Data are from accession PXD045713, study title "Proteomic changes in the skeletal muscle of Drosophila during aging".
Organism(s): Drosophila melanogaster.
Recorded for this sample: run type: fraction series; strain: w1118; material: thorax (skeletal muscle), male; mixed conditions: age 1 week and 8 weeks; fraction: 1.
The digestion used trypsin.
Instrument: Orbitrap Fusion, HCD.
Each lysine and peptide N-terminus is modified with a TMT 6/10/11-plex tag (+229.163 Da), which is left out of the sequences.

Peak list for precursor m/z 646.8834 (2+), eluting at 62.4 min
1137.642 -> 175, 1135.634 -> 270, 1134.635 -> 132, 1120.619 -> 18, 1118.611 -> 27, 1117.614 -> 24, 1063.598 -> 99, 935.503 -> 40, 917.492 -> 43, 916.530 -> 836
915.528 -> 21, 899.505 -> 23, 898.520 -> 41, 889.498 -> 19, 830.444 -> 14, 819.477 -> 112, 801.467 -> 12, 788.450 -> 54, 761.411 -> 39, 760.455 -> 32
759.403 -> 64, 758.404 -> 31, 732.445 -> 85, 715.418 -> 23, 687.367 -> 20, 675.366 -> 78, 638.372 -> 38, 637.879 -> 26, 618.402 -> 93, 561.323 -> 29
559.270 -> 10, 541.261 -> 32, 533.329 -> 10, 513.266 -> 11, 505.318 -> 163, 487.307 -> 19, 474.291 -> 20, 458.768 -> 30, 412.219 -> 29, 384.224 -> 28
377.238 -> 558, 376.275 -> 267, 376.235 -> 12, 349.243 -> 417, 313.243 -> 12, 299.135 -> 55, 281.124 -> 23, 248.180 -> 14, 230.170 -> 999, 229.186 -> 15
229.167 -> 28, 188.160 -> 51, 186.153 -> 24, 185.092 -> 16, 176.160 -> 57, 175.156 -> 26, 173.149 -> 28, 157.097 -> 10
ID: FPSNLEK (confidence 99%)
Chemical formula: C54[13C]8H99N11[15N]2O16 | Precursor mass error: -1.5 ppm | Neutral mass: 1291.752 Da | Residues whose order the peaks leave open: none
Assignments:
- y1, 376.28
- y2, 505.32
- y3, 618.40
- y4, 732.45
- y5, 819.48
- y6, 916.53
- y6^2, 458.77
- b1, 377.24
- b2, 474.29
- b3, 561.32
- b4, 675.37
- b5, 788.45
- b6, 917.49
- y2-H2O, 487.31
- y4-NH3, 715.42
- y5-H2O, 801.47
- y6-H2O, 898.52
- y6-NH3, 899.51
- a1, 349.24
- a3, 533.33
- a5, 760.46
- a6, 889.50
- precursor-H2O^2, 637.88
- precursor-NH3^2, 638.37
- internal PS-CO, 157.10
- internal PS, 185.09
- internal PSN-H2O, 281.12
- internal PSN, 299.14
- internal PSNL, 412.22
- internal PSNLE, 541.26
- tag ion, 230.17